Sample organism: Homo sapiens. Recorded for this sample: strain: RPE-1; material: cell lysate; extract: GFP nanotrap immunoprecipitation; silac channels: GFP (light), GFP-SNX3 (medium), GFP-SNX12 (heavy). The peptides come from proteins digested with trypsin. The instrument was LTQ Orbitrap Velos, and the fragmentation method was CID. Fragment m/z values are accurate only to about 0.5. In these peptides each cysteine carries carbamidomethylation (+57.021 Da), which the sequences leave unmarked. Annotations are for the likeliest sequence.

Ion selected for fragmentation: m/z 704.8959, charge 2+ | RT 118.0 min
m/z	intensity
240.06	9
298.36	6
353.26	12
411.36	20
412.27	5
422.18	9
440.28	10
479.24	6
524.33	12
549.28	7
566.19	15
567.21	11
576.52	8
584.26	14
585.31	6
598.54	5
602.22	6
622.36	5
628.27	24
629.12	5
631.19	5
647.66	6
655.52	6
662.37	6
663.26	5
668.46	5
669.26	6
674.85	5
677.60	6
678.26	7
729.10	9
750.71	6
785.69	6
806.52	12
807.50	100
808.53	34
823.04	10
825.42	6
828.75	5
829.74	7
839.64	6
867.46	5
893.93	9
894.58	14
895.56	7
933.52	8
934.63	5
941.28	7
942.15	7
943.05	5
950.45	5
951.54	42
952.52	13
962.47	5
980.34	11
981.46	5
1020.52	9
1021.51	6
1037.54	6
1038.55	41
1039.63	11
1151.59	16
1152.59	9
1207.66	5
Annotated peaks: 240.06 -> b2-H2O, 353.26 -> b3-H2O, 411.36 -> y3, 412.27 -> y3 M+1, 440.28 -> b4-H2O, 524.33 -> y4, 584.26 -> b6-H2O, 602.22 -> b6, 807.50 -> y6, 808.53 -> y6 M+1, 867.46 -> b8-H2O, 894.58 -> y7, 895.56 -> y7 M+1, 933.52 -> y8-H2O, 934.63 -> y8-H2O M+1, 951.54 -> y8, 952.52 -> y8 M+1, 1020.52 -> y9-H2O, 1038.55 -> y9, 1039.63 -> y9 M+1, 1151.59 -> y10, 1152.59 -> y10 M+1, 1207.66 -> b11-NH3
ID: EQLSGSPWILLR[Label:13C(6)15N(4)] (confidence 99%)
Modifications: a heavy SILAC label on R12 | Precursor error: +1.6 ppm | Bond coverage: 7 of 11 | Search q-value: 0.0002 | Source protein: Mixed lineage kinase domain-like protein (MLKL, Q8NB16) | Organism: Homo sapiens | Precursor neutral mass: 1407.777 Da | Order not shown by the fragments: E1-Q2, P7-W8, L10-R12